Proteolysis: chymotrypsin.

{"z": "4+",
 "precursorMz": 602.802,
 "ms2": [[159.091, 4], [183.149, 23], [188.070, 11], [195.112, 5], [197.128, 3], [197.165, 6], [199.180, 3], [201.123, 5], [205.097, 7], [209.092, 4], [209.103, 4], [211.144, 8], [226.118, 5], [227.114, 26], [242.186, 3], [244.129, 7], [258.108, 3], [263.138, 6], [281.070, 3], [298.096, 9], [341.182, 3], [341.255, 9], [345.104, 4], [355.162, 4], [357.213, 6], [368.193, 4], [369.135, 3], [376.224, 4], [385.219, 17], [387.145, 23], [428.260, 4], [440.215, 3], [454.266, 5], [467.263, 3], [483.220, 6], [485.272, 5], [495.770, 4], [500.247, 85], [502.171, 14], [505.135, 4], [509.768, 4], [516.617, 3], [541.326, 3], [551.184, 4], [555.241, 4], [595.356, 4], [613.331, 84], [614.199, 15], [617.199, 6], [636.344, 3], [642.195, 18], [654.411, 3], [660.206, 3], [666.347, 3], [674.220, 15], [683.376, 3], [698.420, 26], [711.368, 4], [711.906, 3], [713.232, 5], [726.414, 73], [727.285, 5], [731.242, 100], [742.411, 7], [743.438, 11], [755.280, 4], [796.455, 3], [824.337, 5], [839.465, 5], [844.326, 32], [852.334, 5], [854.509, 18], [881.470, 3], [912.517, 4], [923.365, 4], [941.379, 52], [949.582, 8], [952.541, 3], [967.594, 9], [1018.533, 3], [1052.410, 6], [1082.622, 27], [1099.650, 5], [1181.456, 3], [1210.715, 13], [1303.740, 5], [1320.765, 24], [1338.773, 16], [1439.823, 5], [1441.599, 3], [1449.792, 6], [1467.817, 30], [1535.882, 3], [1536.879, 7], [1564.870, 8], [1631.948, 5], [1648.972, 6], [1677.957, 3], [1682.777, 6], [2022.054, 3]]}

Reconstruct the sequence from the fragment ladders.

Taking the precursor at m/z 602.802 with its charge of 4+, we get a neutral mass of 2407.179 Da.

y ladder, starting at 19.018 for water plus a proton, read from the C-terminus:
y2 227.114: +208.096 = a gap that could be A + H
y3 387.145: +160.031 = C(+57.02)
y4 502.171: +115.026 = D
y5 617.199: +115.028 = D
y6 674.220: +57.021 = G
y7 731.242: +57.022 = G
y8 844.326: +113.084 = L/I
y9 941.379: +97.053 = P
y 1441.599: +500.220 = a stretch of undetermined residues
y 1682.777: +241.178 = a gap that could be K + L/I
Remaining mass between the last y ion and MH+: 725.41 = a stretch of undetermined residues

b ions read from the N-terminal end; the starting point is a proton (1.007):
b 385.219: +384.212 = a stretch of undetermined residues
b 500.247: +115.028 = D
b 613.331: +113.084 = L/I
b 726.414: +113.083 = L/I
b 854.509: +128.095 = K
b 967.594: +113.085 = L/I
b 1082.622: +115.028 = D
b 1210.715: +128.093 = K
b 1338.773: +128.058 = Q
b 1467.817: +129.044 = E
b 1564.870: +97.053 = P
b 1677.957: +113.087 = L/I
b 2022.054: +344.097 = a stretch of undetermined residues
From the last b ion to the whole peptide (MH+ - H2O): 368.12 = a stretch of undetermined residues

These steps get as far as (384.212 Da)DLLKLDKQEPLGGDDC(+57.02)(208.096 Da), leaving the gaps open. Mass does not tell L from I, so L stands for either.

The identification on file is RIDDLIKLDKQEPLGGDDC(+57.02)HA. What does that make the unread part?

The gap of 384.212 is RID, calculated 384.212.
The gap of 208.096 is HA, calculated 208.096.
Peptide mass: 2407.180 Da (calculated).

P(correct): 0.99
Ions assigned:
internal PL-CO 183.149
y2-H2O 209.103
internal PL 211.144
y2 227.114
internal IK 242.186
internal DK 244.129
internal QE 258.108
internal C(+57.02)H 298.096
internal GGDD 345.104
internal QEP 355.162
internal KLD 357.213
b3-NH3 368.193
y3-H2O 369.135
b3 385.219
y3 387.145
internal PLGGD 440.215
b4-NH3 483.220
internal LDKQ 485.272
b4 500.247
y4 502.171
internal PLGGDD 555.241
b5 613.331
y5 617.199
b17(3+) 636.344
y6 674.220
a6 698.420
y7-H2O 713.232
b6 726.414
y7 731.242
y8 844.326
b7 854.509
y9-H2O 923.365
y9 941.379
b8-H2O 949.582
b8 967.594
y10-H2O 1052.410
b9 1082.622
y11-NH3 1181.456
b10 1210.715
b11-H2O 1320.765
b11 1338.773
a12 1439.823
y13 1441.599
b12 1467.817
a13 1536.879
b13 1564.870
b14 1677.957
y15 1682.777
b18 2022.054